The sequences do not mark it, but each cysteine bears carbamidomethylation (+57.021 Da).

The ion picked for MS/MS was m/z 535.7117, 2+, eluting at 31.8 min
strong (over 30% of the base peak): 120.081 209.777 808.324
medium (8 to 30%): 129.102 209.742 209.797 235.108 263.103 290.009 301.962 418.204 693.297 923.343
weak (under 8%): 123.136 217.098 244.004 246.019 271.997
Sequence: FDDGW[Dioxidation]ENR [0.85]; else something else [0.15]
Modifications: dioxidation on W5; Formula: C45H59N13O18; Precursor error: -1.2 ppm; Intensity explained: 54%; Cleavages seen: 4 of 7; Precursor neutral mass: 1069.409 Da; Order not fixed by the main ion series: G4-W5, E6-R8
Fragment matches: 120.081 (F immonium), 235.108 (a2), 263.103 (b2), 418.204 (y3), 693.297 (y5), 808.324 (y6), 923.343 (y7)

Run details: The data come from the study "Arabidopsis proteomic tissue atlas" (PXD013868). The sample was obtained from Arabidopsis thaliana. Recorded for this sample: strain: Columbia-0; genotype: wild type. Protein digestion was performed with trypsin. Acquired on Q Exactive HF with HCD.